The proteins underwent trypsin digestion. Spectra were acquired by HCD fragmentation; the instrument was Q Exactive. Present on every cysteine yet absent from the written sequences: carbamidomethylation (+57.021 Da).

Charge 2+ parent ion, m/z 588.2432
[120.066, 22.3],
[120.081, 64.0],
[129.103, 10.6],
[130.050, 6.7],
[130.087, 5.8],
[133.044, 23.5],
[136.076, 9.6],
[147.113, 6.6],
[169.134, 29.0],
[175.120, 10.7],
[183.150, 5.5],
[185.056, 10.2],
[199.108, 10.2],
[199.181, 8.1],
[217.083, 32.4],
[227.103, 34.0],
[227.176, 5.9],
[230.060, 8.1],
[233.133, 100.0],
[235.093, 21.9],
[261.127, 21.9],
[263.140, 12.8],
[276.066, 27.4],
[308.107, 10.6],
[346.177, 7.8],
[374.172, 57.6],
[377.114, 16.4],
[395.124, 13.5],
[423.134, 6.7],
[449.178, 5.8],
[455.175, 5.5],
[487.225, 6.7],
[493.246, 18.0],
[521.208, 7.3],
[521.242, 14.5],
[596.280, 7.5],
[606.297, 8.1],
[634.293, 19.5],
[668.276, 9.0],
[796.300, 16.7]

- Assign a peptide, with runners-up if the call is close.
  M[+15.9949]IPEFFCDT
Chance of being right: 0.99
Close rivals: none

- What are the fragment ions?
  {"120.066": "y1", "120.081": "immonium F", "133.044": "immonium C(cam)", "199.108": "int. PE-CO", "217.083": "y2-H2O", "227.103": "int. PE", "233.133": "a2", "235.093": "y2", "261.127": "b2", "276.066": "int. CD", "308.107": "int. FC", "374.172": "int. PEF", "377.114": "y3-H2O", "395.124": "y3", "423.134": "int. FCD", "455.175": "int. FFC", "487.225": "b4", "521.242": "int. PEFF", "606.297": "a5", "634.293": "b5", "796.300": "int. PEFFCD"}

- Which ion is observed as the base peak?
  m/z 233.133 is identified as a2, representing the first 2 residues (MI), charge 1+, minus CO.

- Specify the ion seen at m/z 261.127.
  The annotation at m/z 261.127 is b2, which stands for the first 2 residues (MI), charge 1+.

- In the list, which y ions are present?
  y1, y2 and y3.